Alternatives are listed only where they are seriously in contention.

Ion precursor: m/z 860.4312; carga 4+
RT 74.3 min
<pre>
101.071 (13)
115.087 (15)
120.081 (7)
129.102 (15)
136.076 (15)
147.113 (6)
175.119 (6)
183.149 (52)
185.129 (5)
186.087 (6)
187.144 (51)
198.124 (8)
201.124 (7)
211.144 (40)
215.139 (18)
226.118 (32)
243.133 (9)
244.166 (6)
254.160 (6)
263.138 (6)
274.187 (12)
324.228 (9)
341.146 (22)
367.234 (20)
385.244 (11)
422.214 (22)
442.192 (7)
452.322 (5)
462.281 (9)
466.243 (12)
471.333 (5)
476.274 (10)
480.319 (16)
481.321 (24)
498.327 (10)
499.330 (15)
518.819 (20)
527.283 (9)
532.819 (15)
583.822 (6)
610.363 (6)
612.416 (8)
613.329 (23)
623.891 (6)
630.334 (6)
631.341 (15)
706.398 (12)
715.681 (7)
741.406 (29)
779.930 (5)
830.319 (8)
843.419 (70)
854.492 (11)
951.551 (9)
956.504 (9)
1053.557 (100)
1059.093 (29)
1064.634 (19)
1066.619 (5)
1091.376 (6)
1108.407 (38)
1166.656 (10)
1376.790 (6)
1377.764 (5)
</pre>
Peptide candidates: {"TLPQDTSADDYDPRPDFKPIIPLPDEVEVR": "90%"}
Modified residues: none; Molecular formula: C153H236N38O52; Calculated monoisotopic mass: 3437.6991 Da; Precursor mass error: -1.0 ppm; Share of listed intensity explained: 62%; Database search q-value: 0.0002; Protein match: E3 SUMO-protein ligase RanBP2 (Nup358, A0A0B4K7J2); Neutral mass: 3437.696 Da
Fragment matches:
Q immonium	101.071
F immonium	120.081
Y immonium	136.076
y1	175.119
int(LP-CO)	183.149
a2	187.144
int(PQ-CO)	198.124
int(LP)	211.144
b2	215.139
int(PQ)	226.118
int(PR)	254.160
y2	274.187
int(PII)	324.228
int(PQD)	341.146
y7++	422.214
int(PQDT)	442.192
int(KPII)	452.322
int(DPRP)	466.243
y9++	527.283
y10++	583.822
y5-H2O	613.329
y5	631.341
y18+++	706.398
int(PRPDFK)	741.406
y7	843.419
y8	956.504
y9	1053.557
y18++	1059.093

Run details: Sample source (organism): Drosophila melanogaster. Proteins were cut into peptides with trypsin. Measured on Q Exactive (HCD).